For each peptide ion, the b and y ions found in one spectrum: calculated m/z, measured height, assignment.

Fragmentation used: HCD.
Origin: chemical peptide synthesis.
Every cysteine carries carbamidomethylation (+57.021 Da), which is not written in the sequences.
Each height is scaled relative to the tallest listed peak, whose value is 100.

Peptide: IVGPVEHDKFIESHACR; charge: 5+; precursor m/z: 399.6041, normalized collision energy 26
175.119 -> 19 (y1);
213.160 -> 15 (b2);
272.126 -> 21 (y4++);
315.642 -> 41 (y5++);
335.150 -> 11 (y2);
380.164 -> 13 (y6++);
383.194 -> 4 (y9+++);
406.187 -> 40 (y3);
436.706 -> 12 (y7++);
455.578 -> 15 (b12+++);
467.223 -> 37 (y11+++);
510.240 -> 45 (y8++);
543.246 -> 100 (y4);
574.287 -> 15 (y9++);
575.611 -> 35 (y14+++);
594.618 -> 82 (y15+++);
630.278 -> 20 (y5);
631.801 -> 12 (y10++);
700.330 -> 33 (y11++);
759.320 -> 22 (y6);
764.852 -> 15 (y12++);
814.386 -> 6 (y13++);
872.404 -> 4 (y7);
910.443 -> 4 (b16++)

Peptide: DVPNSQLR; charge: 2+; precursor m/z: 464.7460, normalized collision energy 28
175.119 -> 2 (y1);
215.103 -> 7 (b2);
288.203 -> 1 (y2);
357.698 -> 100 (y6++);
416.262 -> 1 (y3);
503.294 -> 8 (y4);
617.337 -> 11 (y5);
714.389 -> 41 (y6)

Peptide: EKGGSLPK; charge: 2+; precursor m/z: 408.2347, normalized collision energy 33
147.113 -> 28 (y1);
244.166 -> 100 (y2);
258.145 -> 3 (b2);
315.166 -> 5 (b3);
343.713 -> 8 (y7++);
357.250 -> 3 (y3);
444.282 -> 2 (y4);
501.303 -> 4 (y5);
558.325 -> 60 (y6);
572.304 -> 3 (b6);
669.357 -> 2 (b7);
686.420 -> 2 (y7)

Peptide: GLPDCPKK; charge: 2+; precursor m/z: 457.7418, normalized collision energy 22
147.113 -> 1 (y1);
171.113 -> 10 (b2);
372.689 -> 100 (y6++);
532.291 -> 3 (y4);
647.318 -> 1 (y5);
744.371 -> 30 (y6)

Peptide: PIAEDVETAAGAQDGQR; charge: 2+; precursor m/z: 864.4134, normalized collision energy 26
175.119 -> 8 (y1);
211.144 -> 46 (b2);
282.181 -> 38 (b3);
360.199 -> 38 (y3);
411.224 -> 38 (b4);
475.226 -> 15 (y4);
526.251 -> 62 (b5);
603.284 -> 23 (y5);
625.319 -> 46 (b6);
674.322 -> 15 (y6);
731.343 -> 100 (y7);
754.362 -> 38 (b7);
759.345 -> 15 (y15++);
802.380 -> 92 (y8);
855.409 -> 77 (b8);
873.417 -> 69 (y9);
926.447 -> 23 (b9);
974.465 -> 77 (y10);
997.484 -> 31 (b10);
1103.508 -> 85 (y11);
1202.576 -> 31 (y12);
1317.603 -> 31 (y13);
1446.646 -> 23 (y14);
1517.683 -> 38 (y15)

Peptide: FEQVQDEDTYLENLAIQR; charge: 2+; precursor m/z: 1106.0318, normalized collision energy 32
175.119 -> 21 (y1);
277.118 -> 43 (b2);
303.178 -> 31 (y2);
405.177 -> 100 (b3);
416.262 -> 26 (y3);
487.299 -> 43 (y4);
504.245 -> 19 (b4);
600.383 -> 17 (y5);
632.304 -> 5 (b5);
714.426 -> 41 (y6);
747.331 -> 3 (b6);
843.468 -> 44 (y7);
956.552 -> 49 (y8);
1119.616 -> 34 (y9);
1220.663 -> 36 (y10);
1335.690 -> 34 (y11);
1464.733 -> 26 (y12);
1579.760 -> 43 (y13);
1707.818 -> 29 (y14);
1806.887 -> 13 (y15)

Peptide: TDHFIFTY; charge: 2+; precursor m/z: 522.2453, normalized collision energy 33
182.081 -> 100 (y1);
217.082 -> 2 (b2);
283.129 -> 47 (y2);
354.141 -> 51 (b3);
431.708 -> 4 (b7++);
501.209 -> 83 (b4);
614.293 -> 61 (b5);
761.362 -> 30 (b6);
827.409 -> 1 (y6);
862.409 -> 7 (b7)

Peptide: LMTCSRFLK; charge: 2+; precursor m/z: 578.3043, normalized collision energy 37
147.113 -> 31 (y1);
245.132 -> 15 (b2);
260.197 -> 7 (y2);
346.180 -> 2 (b3);
405.718 -> 3 (y6++);
407.265 -> 3 (y3);
456.242 -> 15 (y7++);
506.210 -> 2 (b4);
521.762 -> 10 (y8++);
563.366 -> 3 (y4);
650.398 -> 16 (y5);
749.343 -> 7 (b6);
810.429 -> 31 (y6);
896.412 -> 10 (b7);
911.477 -> 100 (y7);
1009.496 -> 3 (b8);
1042.517 -> 24 (y8)

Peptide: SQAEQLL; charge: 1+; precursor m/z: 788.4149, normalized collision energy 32
132.102 -> 17 (y1);
216.098 -> 100 (b2);
245.186 -> 8 (y2);
287.135 -> 64 (b3);
416.178 -> 39 (b4);
544.236 -> 27 (b5);
657.320 -> 19 (b6)

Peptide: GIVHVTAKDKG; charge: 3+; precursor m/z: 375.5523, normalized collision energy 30
171.113 -> 16 (b2);
204.134 -> 1 (y2);
310.174 -> 2 (y6++);
359.708 -> 8 (y7++);
407.240 -> 9 (b4);
428.238 -> 100 (y8++);
477.772 -> 65 (y9++);
506.309 -> 3 (b5);
518.293 -> 2 (y5);
619.341 -> 38 (y6);
718.409 -> 49 (y7);
855.468 -> 3 (y8)